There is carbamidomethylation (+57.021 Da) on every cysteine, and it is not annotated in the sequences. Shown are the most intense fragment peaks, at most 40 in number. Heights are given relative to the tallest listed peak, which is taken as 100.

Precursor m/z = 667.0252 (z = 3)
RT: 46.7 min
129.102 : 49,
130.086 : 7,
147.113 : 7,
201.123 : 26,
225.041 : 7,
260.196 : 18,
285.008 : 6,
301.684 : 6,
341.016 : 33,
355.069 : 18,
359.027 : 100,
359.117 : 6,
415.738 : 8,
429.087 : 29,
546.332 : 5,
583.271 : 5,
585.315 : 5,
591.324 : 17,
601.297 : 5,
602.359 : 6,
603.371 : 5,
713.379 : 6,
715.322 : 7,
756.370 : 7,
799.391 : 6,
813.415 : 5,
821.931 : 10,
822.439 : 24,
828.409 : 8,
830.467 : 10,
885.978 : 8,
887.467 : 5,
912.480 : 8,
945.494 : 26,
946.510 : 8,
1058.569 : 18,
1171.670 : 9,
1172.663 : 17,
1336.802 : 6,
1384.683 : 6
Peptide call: DIKDENILIDLN(+0.98)RGELK
ID confidence: secure, 99%
Calculated monoisotopic mass: 1998.0633 Da
Error: -4.8 ppm
Protein: Serine/threonine-protein kinase pim-1 (PIM1, P11309)
Location: 167-183
Taxon: Homo sapiens
Interpreted peaks: 147.113 = y1, 260.196 = y2, 602.359 = y5, 301.684 = y5^2, 830.467 = y7, 415.738 = y7^2, 945.494 = y8, 1058.569 = y9, 1171.670 = y10, 821.931 = y14^2, 885.978 = y15^2, 715.322 = b6, 828.409 = b7, 129.102 = y1-H2O, 130.086 = y1-NH3, 813.415 = y14-NH3^2, 583.271 = b5-H2O, 201.123 = a2, 359.117 = internal-DEN

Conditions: The analysed material came from Homo sapiens. Peptides were produced with trypsin as the protease. Spectra were acquired by HCD fragmentation.